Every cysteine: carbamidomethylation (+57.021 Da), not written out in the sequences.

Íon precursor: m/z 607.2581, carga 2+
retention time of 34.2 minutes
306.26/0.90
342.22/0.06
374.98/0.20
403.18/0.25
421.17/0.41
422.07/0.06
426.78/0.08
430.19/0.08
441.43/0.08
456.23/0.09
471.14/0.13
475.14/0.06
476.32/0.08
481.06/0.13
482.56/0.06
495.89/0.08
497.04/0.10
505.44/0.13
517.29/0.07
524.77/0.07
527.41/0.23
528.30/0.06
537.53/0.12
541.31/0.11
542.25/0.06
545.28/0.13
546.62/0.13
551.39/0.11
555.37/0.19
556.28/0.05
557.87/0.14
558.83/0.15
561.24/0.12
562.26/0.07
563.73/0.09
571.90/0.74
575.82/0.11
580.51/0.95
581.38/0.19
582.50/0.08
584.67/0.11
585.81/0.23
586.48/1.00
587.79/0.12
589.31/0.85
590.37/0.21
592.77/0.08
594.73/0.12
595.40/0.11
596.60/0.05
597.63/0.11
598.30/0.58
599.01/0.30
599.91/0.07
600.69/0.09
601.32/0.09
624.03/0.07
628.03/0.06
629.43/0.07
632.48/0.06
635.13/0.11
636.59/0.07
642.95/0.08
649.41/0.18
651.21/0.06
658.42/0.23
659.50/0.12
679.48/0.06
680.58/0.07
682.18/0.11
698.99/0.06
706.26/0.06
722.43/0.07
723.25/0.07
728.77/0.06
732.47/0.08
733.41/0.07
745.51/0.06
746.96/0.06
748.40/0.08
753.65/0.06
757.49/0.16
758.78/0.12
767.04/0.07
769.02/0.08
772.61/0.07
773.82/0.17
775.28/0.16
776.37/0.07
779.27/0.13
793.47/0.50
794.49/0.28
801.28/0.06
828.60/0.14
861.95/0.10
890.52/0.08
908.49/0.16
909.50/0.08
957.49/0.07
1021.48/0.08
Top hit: EGSFWWDMR
Confidence: very high
Not ruled out: none found
Calculated mass: 1212.5022 Da
Bond coverage: 2 of 8
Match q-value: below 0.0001
Order taken from the database: E1-F4, W5-D7, M8-R9
What each peak is: 306.26 y(2)+ | 403.18 b(4)-H2O+ or y(3)-H2O+ | 421.17 b(4)+ or y(3)+ | 589.31 b(5)-H2O+ | 598.30 precursor-H2O++ | 793.47 y(5)+ | 794.49 y(5)+ isotope | 890.52 b(7)-H2O+ | 908.49 b(7)+ | 909.50 b(7)+ isotope | 1021.48 b(8)-H2O+

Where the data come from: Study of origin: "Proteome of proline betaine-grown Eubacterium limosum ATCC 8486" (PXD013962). The sample under study is from Eubacterium limosum. Anaerobic cultures harvested at OD600 0.45; cryogrinding, RIPA and urea/thiourea lysis, TCA precipitation, trypsin digestion; 2D LC (high-pH C18, 8 fractions, then low-pH C18) on Orbitrap Fusion with CID/ETD ion-trap MS2. Sample conditions: strain: ATCC 8486; material: cells; medium: defined medium with 50 mM proline betaine; treatment: growth substrate proline betaine. Protein digestion was performed with trypsin. The spectra were recorded on Orbitrap Fusion. The fragment scans are low resolution (about ±0.5 m/z).